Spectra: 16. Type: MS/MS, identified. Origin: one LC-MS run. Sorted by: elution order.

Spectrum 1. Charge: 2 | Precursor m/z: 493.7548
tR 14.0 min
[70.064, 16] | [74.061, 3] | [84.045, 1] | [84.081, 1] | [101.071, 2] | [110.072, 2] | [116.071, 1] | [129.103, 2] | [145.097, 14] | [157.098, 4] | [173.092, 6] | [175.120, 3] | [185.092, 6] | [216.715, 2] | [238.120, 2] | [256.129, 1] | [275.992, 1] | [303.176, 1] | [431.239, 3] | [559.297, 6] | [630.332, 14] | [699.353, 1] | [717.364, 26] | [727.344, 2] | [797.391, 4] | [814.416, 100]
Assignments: y1 at 175.120; y2 at 303.176; y3 at 431.239; y4 at 559.297; y5 at 630.332; y6 at 717.364; y7 at 814.416; b2 at 173.092; y6-H2O at 699.353; y7-NH3 at 797.391; a1 at 74.061; a2 at 145.097; int PS-CO at 157.098; int PS at 185.092; int APS-H2O at 238.120; int APS at 256.129; immonium P at 70.064; immonium Q-NH3 at 84.045; immonium Q at 101.071
Suggested sequence: TAPSAQQQR 0.99

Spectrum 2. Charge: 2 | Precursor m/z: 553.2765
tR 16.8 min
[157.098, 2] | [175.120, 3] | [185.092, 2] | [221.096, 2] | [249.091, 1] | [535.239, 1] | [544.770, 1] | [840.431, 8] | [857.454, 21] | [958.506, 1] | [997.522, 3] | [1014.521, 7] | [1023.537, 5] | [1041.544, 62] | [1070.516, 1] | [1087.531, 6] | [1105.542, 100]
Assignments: y1 at 175.120; y8 at 857.454; y9 at 958.506; b2 at 249.091; y8-NH3 at 840.431; b2-CH4SO at 185.092; a2 at 221.096; p-NH3^2 at 544.770; p at 1105.542
Suggested sequence: M[+15.9949]TPSGVGRER 0.90

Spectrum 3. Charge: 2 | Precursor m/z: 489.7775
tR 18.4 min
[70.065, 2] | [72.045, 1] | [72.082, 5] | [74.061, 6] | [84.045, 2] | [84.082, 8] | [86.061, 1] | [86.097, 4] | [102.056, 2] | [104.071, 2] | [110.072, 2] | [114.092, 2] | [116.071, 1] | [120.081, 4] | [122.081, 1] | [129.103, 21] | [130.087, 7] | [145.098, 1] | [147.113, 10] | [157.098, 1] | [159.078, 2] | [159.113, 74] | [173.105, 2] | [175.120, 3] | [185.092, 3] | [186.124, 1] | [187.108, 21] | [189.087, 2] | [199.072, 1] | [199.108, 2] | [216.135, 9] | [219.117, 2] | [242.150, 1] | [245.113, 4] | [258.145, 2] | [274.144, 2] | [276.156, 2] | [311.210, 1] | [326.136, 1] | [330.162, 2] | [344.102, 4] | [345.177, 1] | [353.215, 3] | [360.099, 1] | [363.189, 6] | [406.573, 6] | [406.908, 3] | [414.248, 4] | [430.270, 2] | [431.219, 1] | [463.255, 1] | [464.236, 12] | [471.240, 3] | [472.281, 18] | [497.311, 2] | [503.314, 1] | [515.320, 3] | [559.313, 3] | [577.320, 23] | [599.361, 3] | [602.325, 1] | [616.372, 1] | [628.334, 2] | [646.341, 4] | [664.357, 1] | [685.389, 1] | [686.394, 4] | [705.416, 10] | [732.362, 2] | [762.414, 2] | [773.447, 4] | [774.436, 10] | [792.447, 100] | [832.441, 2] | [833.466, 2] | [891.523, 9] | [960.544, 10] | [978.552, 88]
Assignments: y1 at 147.113; y2 at 276.156; y3 at 363.189; y4 at 464.236; y5 at 577.320; y6 at 705.416; y6^2 at 353.215; y7 at 792.447; y8 at 891.523; b2 at 187.108; b3 at 274.144; b5 at 515.320; b6 at 616.372; b8 at 832.441; y1-H2O at 129.103; y1-NH3 at 130.087; y2-H2O at 258.145; y3-H2O at 345.177; y5-H2O at 559.313; y7-H2O at 774.436; b5-H2O at 497.311; b7-H2O at 685.389; a2 at 159.113; p at 978.552; int TS at 189.087; int SK at 216.135; int SKLT at 430.270; immonium V at 72.082; immonium T at 74.061; immonium E-H2O at 84.045; immonium K-NH3 at 84.082; immonium L/I at 86.097; immonium E at 102.056
Suggested sequence: SVSKLTSEK 0.99

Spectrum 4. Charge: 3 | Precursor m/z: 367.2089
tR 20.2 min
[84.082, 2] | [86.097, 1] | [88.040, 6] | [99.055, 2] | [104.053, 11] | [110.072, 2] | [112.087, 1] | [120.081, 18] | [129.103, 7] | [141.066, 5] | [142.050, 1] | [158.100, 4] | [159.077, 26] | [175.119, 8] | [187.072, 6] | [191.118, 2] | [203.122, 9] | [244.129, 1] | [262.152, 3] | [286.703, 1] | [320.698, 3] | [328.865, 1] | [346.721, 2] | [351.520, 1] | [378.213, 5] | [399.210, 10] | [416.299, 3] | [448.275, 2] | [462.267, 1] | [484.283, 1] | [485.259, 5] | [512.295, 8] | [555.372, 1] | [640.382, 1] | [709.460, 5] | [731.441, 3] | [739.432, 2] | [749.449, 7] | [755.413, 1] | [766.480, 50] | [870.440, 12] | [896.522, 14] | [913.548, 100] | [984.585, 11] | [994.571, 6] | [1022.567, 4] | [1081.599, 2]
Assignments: y1 at 175.119; y3 at 416.299; y4^2 at 286.703; y5 at 709.460; y6 at 766.480; y7 at 913.548; y8 at 984.585; y8^3 at 328.865; b2 at 187.072; y4-NH3 at 555.372; y5-NH3^2 at 346.721; y6-NH3 at 749.449; y7-NH3 at 896.522; y8-NH3^2 at 484.283; a1 at 88.040; a2 at 159.077; immonium K-NH3 at 84.082; immonium L/I at 86.097; immonium H at 110.072; immonium R-NH3 at 112.087; immonium F at 120.081
Suggested sequence: DAFGHRKLR 0.99
Probable second peptide in the scan: MVDDKIHSR (3+), giving y2 at 262.152; y3 at 399.210; y4 at 512.295; y6 at 755.413; y7 at 870.440

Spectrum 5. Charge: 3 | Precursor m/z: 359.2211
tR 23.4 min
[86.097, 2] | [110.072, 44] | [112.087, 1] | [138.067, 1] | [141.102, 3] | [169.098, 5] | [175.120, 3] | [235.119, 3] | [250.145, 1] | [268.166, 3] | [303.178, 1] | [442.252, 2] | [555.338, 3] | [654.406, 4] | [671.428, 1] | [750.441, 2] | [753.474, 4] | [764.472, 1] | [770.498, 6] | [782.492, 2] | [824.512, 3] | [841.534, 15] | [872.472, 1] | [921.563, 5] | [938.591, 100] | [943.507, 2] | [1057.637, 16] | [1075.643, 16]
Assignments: y1 at 175.120; y2 at 303.178; y5 at 671.428; y6 at 770.498; y7 at 841.534; y8 at 938.591; b2 at 235.119; y3-NH3 at 442.252; y4-NH3 at 555.338; y5-NH3 at 654.406; y6-NH3 at 753.474; y7-NH3 at 824.512; y8-NH3 at 921.563; p at 1075.643; int PA-CO at 141.102; int PA at 169.098; int PAV at 268.166; immonium L/I at 86.097; immonium H at 110.072; immonium R-NH3 at 112.087
Suggested sequence: HPAVVIRQR 0.99

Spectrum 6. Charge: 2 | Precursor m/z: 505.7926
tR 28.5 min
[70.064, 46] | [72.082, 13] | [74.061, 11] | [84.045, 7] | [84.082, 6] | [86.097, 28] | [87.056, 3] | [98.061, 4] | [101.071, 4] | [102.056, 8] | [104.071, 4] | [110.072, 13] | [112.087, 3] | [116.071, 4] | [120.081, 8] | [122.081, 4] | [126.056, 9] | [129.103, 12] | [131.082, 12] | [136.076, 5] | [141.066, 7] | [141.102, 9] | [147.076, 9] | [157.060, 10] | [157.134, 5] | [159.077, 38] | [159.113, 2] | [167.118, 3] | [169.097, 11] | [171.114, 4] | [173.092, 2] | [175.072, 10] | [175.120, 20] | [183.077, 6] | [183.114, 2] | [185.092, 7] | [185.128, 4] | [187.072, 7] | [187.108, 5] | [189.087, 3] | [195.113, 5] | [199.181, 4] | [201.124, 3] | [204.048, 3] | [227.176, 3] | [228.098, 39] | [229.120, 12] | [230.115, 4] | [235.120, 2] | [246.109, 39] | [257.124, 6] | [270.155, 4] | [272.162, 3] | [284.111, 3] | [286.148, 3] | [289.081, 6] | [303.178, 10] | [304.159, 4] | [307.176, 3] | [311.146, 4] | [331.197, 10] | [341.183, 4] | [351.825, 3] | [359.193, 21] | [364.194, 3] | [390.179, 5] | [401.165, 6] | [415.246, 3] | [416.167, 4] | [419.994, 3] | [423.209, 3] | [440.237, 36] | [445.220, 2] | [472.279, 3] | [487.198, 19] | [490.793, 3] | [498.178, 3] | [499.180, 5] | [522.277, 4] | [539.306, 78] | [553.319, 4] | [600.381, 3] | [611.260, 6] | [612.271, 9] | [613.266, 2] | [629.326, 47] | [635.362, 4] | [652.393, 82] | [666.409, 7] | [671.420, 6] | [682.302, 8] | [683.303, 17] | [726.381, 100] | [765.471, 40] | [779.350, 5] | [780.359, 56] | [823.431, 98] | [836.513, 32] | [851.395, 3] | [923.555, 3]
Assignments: y1 at 175.120; y2 at 303.178; y3 at 440.237; y4 at 539.306; y4^2 at 270.155; y5 at 652.393; y6 at 765.471; y7 at 836.513; b2 at 175.072; b3 at 246.109; b4 at 359.193; b5 at 472.279; y2-NH3 at 286.148; y3-NH3 at 423.209; y4-NH3 at 522.277; y5-NH3 at 635.362; b2-H2O at 157.060; b3-H2O at 228.098; b4-H2O at 341.183; a2 at 147.076; a4 at 331.197; int SAL at 272.162; immonium V at 72.082; immonium Q-NH3 at 84.045; immonium L/I at 86.097; immonium Q at 101.071; immonium H at 110.072; immonium R-NH3 at 112.087
Suggested sequence: SSALIVHQR 0.99

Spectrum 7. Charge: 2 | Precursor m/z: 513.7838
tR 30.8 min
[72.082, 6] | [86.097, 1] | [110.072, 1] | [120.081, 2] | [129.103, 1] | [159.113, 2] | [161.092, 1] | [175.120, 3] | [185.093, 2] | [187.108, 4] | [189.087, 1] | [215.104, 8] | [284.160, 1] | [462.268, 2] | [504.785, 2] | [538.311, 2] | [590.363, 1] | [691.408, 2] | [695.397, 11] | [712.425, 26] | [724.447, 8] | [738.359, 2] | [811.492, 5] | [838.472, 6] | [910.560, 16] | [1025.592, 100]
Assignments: y1 at 175.120; y4 at 462.268; y5 at 590.363; y6 at 691.408; y7 at 838.472; b2 at 189.087; a2 at 161.092; p-H2O^2 at 504.785; immonium L/I at 86.097; immonium F at 120.081
Suggested sequence: STFTKSLSR 0.90

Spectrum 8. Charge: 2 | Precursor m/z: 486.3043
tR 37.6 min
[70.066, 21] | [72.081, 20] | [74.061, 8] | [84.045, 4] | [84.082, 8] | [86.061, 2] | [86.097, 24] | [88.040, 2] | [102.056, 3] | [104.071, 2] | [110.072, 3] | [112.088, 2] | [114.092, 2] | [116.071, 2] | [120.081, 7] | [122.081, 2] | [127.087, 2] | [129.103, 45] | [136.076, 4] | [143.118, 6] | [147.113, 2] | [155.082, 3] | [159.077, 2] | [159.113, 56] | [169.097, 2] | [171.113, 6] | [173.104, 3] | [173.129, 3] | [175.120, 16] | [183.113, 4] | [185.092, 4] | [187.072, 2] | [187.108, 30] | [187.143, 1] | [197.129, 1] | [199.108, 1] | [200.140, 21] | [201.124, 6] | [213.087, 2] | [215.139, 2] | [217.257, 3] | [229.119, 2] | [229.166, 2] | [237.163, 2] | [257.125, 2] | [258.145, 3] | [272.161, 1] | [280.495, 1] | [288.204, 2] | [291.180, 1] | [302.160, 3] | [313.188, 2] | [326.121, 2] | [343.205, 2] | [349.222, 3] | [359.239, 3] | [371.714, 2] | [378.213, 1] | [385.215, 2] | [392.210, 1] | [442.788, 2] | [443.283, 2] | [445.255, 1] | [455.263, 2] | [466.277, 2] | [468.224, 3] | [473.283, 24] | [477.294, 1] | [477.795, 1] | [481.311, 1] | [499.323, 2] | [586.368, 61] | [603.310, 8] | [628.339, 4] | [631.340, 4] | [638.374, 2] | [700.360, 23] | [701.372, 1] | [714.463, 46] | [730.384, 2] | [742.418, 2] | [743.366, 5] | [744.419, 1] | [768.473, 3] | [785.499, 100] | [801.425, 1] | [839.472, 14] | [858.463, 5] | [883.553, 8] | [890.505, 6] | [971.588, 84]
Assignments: y1 at 175.120; y2 at 288.204; y3 at 359.239; y4 at 473.283; y5 at 586.368; y6 at 714.463; y7 at 785.499; y8^2 at 442.788; b2 at 187.108; b3 at 258.145; b5 at 499.323; y6-NH3^2 at 349.222; y7-NH3 at 768.473; b2-H2O at 169.097; b5-H2O at 481.311; a2 at 159.113; p-H2O^2 at 477.294; p-NH3^2 at 477.795; int VA-CO at 143.118; int VA at 171.113; int AK at 200.140; immonium V at 72.081; immonium K-NH3 at 84.082; immonium L/I at 86.097; immonium R-NH3 at 112.088
Suggested sequence: SVAKLNALR 0.99

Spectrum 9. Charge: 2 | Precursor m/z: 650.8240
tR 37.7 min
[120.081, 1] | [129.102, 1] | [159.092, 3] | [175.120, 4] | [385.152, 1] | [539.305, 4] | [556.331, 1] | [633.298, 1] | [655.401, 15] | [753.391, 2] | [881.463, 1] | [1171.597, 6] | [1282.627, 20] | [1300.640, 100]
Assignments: y1 at 175.120; y4 at 556.331; y5 at 655.401; y9 at 1171.597; y4-NH3 at 539.305; y6-NH3 at 753.391; y7-NH3 at 881.463; b3-H2O at 385.152; p at 1300.640; immonium W at 159.092
Suggested sequence: ESWQDVPQRR 0.90

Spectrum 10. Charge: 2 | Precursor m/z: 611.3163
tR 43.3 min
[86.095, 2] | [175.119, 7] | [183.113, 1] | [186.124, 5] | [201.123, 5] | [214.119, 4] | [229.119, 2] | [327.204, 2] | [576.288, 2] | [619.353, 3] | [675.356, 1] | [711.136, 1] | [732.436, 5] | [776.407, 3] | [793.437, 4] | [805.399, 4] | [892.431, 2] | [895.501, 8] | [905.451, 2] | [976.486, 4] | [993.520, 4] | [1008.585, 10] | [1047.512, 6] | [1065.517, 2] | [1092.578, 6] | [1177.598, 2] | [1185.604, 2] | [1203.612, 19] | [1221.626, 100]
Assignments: y1 at 175.119; y6 at 793.437; y8 at 993.520; y9 at 1092.578; b2 at 229.119; b9 at 1047.512; y4-NH3 at 576.288; y5-NH3 at 675.356; y6-NH3 at 776.407; y7-NH3 at 905.451; y8-NH3 at 976.486; a2 at 201.123; p at 1221.626
Suggested sequence: EVAETVFRDR 0.90

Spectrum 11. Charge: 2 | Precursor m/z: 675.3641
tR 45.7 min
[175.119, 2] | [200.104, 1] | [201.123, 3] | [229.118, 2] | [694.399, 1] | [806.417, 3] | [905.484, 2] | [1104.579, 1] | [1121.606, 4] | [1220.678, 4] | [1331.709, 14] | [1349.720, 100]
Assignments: y1 at 175.119; y5 at 694.399; y9 at 1121.606; y10 at 1220.678; b2 at 229.118; y6-NH3 at 806.417; y7-NH3 at 905.484; y9-NH3 at 1104.579; a2 at 201.123; p at 1349.720
Suggested sequence: EVAQVESLRYR 0.90

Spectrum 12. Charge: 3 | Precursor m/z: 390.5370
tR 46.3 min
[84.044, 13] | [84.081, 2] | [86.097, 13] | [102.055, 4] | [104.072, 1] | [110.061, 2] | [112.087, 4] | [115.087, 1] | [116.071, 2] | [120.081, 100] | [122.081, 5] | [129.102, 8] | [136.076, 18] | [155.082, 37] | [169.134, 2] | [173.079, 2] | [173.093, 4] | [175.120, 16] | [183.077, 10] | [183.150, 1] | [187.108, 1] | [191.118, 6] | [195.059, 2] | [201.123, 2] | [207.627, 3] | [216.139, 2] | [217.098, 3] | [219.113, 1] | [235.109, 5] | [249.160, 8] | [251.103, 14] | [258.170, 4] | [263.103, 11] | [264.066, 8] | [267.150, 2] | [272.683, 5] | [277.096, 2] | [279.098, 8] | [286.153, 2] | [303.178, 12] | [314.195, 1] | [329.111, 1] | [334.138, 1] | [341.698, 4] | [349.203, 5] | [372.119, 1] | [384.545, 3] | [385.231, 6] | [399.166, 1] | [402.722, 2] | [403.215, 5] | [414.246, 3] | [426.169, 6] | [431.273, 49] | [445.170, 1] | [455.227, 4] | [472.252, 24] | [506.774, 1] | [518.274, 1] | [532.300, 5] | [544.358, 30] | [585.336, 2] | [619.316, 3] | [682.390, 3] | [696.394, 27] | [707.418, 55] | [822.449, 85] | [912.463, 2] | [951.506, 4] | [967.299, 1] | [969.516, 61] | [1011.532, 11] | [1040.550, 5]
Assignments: y1 at 175.120; y2 at 303.178; y3 at 431.273; y3^2 at 216.139; y4 at 544.358; y4^2 at 272.683; y5 at 707.418; y6 at 822.449; y7 at 969.516; y8 at 1040.550; y2-NH3 at 286.153; y3-NH3 at 414.246; y3-NH3^2 at 207.627; y6-H2O^2 at 402.722; y6-NH3^2 at 403.215; y7-H2O at 951.506; b2-H2O at 183.077; b4-H2O at 445.170; a1 at 102.055; a2 at 173.093; int AF-CO at 191.118; int AF at 219.113; int FD-CO at 235.109; int DY-CO at 251.103; int FD at 263.103; int DY at 279.098; int AFD at 334.138; int FDY at 426.169; immonium E-H2O at 84.044; immonium K-NH3 at 84.081; immonium L/I at 86.097; immonium R-NH3 at 112.087; immonium F at 120.081; immonium Y at 136.076
Suggested sequence: EAFDYIKQR 0.99

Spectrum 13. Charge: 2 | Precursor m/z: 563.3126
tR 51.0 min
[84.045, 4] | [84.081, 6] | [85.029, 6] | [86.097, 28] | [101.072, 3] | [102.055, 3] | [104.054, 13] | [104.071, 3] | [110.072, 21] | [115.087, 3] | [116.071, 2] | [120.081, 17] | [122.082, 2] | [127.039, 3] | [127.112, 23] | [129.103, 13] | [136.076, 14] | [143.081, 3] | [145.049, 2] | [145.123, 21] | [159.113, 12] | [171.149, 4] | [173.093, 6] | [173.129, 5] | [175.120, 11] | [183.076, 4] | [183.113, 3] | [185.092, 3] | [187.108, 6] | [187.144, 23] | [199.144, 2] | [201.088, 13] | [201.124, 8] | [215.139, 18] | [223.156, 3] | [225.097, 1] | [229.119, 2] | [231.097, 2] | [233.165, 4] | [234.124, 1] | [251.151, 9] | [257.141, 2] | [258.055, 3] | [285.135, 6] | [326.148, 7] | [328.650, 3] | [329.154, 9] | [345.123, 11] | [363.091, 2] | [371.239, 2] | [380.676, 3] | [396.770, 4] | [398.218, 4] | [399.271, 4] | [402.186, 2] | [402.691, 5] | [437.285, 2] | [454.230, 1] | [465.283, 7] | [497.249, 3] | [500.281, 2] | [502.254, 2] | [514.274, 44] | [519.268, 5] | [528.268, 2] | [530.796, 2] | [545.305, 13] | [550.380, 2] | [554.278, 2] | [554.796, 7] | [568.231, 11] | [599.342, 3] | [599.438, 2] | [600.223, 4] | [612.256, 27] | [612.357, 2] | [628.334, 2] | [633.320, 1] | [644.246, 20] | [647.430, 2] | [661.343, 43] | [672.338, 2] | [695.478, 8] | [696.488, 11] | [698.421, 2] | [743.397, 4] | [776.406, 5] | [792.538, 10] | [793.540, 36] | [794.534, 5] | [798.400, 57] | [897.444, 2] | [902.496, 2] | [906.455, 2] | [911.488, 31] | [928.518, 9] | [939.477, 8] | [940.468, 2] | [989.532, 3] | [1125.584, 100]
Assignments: y1 at 175.120; y4 at 514.274; y5 at 661.343; y6 at 798.400; y7 at 911.488; b2 at 215.139; b4 at 465.283; b5 at 612.357; y4-NH3 at 497.249; a2 at 187.144; a4 at 437.285; p-NH3^2 at 554.796; int LHF at 398.218; immonium Q-NH3 at 84.045; immonium L/I at 86.097; immonium Q at 101.072; immonium H at 110.072; immonium F at 120.081
Suggested sequence: TILHFPQNR 0.99

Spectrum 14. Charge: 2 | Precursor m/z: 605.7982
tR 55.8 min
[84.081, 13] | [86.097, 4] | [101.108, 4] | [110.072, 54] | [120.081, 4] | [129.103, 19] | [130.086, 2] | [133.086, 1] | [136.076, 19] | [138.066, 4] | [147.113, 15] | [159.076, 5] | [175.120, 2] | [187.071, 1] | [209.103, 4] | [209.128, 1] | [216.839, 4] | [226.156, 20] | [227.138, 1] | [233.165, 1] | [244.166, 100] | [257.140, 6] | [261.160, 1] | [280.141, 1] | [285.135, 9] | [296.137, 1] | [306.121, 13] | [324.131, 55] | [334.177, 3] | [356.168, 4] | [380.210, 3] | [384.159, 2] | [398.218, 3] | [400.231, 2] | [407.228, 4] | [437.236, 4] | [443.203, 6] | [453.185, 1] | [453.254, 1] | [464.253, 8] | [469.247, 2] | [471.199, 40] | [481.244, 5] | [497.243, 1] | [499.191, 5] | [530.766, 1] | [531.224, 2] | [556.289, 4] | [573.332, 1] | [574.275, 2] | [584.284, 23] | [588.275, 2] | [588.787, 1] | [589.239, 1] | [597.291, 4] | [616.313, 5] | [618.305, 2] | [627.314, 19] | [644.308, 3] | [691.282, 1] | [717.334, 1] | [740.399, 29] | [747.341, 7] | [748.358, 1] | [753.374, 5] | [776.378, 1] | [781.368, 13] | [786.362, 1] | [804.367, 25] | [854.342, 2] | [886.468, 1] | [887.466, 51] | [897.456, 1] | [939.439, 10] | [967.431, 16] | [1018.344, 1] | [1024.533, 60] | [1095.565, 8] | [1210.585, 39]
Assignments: y1 at 147.113; y2 at 244.166; y3 at 407.228; y4 at 464.253; y5 at 627.314; y6 at 740.399; y7 at 887.466; y8 at 1024.533; y9 at 1095.565; b2 at 187.071; b3 at 324.131; b4 at 471.199; b5 at 584.284; b6 at 747.341; b7 at 804.367; b8 at 967.431; y1-H2O at 129.103; y1-NH3 at 130.086; y2-H2O at 226.156; y2-NH3 at 227.138; b3-H2O at 306.121; b4-H2O at 453.185; b7-H2O at 786.362; a2 at 159.076; a3 at 296.137; a4 at 443.203; a5 at 556.289; a7 at 776.378; a8 at 939.439; p-NH3^2 at 597.291; p at 1210.585; int AH at 209.103; int FI-CO at 233.165; int HF-CO at 257.140; int FI at 261.160; int HF at 285.135; int IYG at 334.177; int HFI at 398.218; int FIYG at 481.244; int IYGY at 497.243; immonium K-NH3 at 84.081; immonium L/I at 86.097; immonium K at 101.108; immonium H at 110.072; immonium F at 120.081; immonium Y at 136.076
Suggested sequence: DAHFIYGYPK 0.99

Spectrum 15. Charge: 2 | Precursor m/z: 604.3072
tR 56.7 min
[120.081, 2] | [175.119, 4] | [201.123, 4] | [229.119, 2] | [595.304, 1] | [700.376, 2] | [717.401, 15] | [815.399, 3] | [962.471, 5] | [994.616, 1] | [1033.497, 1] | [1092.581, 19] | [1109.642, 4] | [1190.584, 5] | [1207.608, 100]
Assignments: y1 at 175.119; y6 at 717.401; y9 at 1092.581; b2 at 229.119; b9 at 1033.497; y6-NH3 at 700.376; y7-NH3 at 815.399; y8-NH3 at 962.471; a2 at 201.123; p-H2O^2 at 595.304; p at 1207.608; immonium F at 120.081
Suggested sequence: DLFDGRESLR 0.90

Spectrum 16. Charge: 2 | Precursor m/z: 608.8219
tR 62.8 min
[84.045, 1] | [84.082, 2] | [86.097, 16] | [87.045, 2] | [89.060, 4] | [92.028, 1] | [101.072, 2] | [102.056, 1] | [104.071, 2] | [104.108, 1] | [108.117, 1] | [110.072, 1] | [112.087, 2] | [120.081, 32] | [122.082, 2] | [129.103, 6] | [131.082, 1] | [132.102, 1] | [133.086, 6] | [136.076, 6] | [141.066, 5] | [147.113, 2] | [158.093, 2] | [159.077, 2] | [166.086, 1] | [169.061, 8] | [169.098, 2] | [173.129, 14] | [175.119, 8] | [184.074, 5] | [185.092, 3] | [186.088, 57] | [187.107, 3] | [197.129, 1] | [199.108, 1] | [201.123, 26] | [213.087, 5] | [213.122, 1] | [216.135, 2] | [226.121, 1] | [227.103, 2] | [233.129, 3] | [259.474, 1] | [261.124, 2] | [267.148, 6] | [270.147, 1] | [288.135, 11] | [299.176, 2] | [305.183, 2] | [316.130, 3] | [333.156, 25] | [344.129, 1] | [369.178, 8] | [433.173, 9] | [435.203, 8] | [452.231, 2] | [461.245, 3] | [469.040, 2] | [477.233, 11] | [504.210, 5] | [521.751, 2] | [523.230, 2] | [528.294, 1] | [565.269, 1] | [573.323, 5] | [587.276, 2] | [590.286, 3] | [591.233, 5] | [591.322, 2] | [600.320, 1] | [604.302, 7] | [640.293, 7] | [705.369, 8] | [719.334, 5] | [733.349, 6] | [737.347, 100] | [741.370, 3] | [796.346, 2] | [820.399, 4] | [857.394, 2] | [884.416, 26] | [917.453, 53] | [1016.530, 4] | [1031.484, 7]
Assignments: y1 at 175.119; y4 at 461.245; y6 at 705.369; y7 at 820.399; y8 at 917.453; y9 at 1016.530; b2 at 201.123; y1-NH3 at 158.093; a2 at 173.129; int PDM at 344.129; immonium Q-NH3 at 84.045; immonium L/I at 86.097; immonium Q at 101.072; immonium R-NH3 at 112.087
Suggested sequence: TVVPDMLSAQR 0.99

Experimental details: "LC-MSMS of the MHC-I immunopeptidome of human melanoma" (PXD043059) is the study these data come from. Biological source: Homo sapiens. Tissue or cell lysis in CHAPS buffer, MHC I immunoprecipitation with W6/32 antibody beads, acid elution, C18 stage-tip peptide isolation; nanoLC-MS/MS on Orbitrap (Q Exactive HF / HF-X), positive mode, data-dependent acquisition. Sample details: extract: MHC class I immunoprecipitated peptides. The analysis was done without digesting the sample with a protease.